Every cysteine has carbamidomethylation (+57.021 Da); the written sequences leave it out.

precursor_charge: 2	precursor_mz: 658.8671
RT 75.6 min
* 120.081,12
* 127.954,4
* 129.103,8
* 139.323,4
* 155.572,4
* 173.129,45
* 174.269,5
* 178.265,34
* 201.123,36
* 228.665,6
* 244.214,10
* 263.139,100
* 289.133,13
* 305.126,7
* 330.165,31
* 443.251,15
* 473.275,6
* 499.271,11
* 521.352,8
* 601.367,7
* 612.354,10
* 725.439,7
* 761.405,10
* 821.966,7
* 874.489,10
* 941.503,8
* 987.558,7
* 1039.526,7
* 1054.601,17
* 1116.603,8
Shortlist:
  SLEILCKPIPF | 0.99
Mods: only the fixed ones
Calculated monoisotopic mass: 1315.7210 Da
Mass error: -1.0 ppm
Intensity explained: 74%
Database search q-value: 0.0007
From protein: Large ribosomal subunit protein uL15m (Mrpl15, Q9CPR5)
Location: 182-192
Species: Mus musculus
Precursor neutral mass: 1315.720 Da
Peptide ends: one end was not made by the enzyme
Order not fixed by the main ion series: S1-L2, P10-F11
Explained peaks:
120.08  imm F
173.13  a2
201.12  b2
263.14  y2
289.13  internal CK
330.17  b3
443.25  b4
473.28  y4
499.27  internal LCKP
601.37  y5
761.41  y6
874.49  y7
941.50  b8
987.56  y8
1054.60  b9
1116.60  y9

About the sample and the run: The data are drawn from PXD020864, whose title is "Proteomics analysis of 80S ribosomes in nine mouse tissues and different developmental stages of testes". In terms of species, the sample is from Mus musculus. 80S monosomes isolated; proteins extracted in urea buffer, trypsin digested, desalted on tC18 Sep-Pak; nanoLC (Easy-nLC 1200, PepMap C18 trap and 25 cm analytical column) coupled to Orbitrap Fusion Lumos. Experimental condition: material: kidney; time: adult; extract: 80S ribosome (monosome) proteins. Digestion was done with trypsin. The mass spectrometer used was Orbitrap Fusion Lumos, with HCD as the fragmentation method.